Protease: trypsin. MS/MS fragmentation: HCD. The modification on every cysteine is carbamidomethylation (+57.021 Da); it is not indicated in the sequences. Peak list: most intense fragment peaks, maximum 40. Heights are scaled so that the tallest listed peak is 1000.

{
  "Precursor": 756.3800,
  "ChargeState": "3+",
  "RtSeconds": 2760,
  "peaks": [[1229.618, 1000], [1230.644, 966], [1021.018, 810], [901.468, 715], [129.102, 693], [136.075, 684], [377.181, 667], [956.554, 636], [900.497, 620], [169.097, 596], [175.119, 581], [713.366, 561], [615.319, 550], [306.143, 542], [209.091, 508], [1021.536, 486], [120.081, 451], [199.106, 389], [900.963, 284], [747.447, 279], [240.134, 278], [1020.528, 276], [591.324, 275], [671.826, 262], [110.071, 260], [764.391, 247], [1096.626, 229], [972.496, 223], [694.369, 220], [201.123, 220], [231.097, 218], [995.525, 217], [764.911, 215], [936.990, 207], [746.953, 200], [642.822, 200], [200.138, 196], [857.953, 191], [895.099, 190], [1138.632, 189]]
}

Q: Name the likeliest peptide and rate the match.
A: EPPAASWAVQ[Deamidated]PHYQLPTAFR
Reliability: fairly high
Also possible: EPPAASWAVQPHYQ[Deamidated]LPTAFR - very low
The peaks do not settle the modification site.

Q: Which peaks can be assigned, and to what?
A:
m/z 110.071: imm H
m/z 120.081: imm F
m/z 136.075: imm Y
m/z 169.097: int(PA)
m/z 175.119: y(1)
m/z 199.106: a(2)
m/z 209.091: b(2)-18
m/z 240.134: int(PAA)
m/z 306.143: b(3)-18
m/z 377.181: b(4)-18
m/z 591.324: y(5)
m/z 615.319: y(10)^2
m/z 713.366: y(19)^3
m/z 764.911: y(13)^2
m/z 857.953: y(14)^2
m/z 901.468: y(15)^2
m/z 936.990: y(16)^2
m/z 972.496: y(17)^2
m/z 995.525: y(8)
m/z 1021.018: y(18)^2
m/z 1229.618: y(10)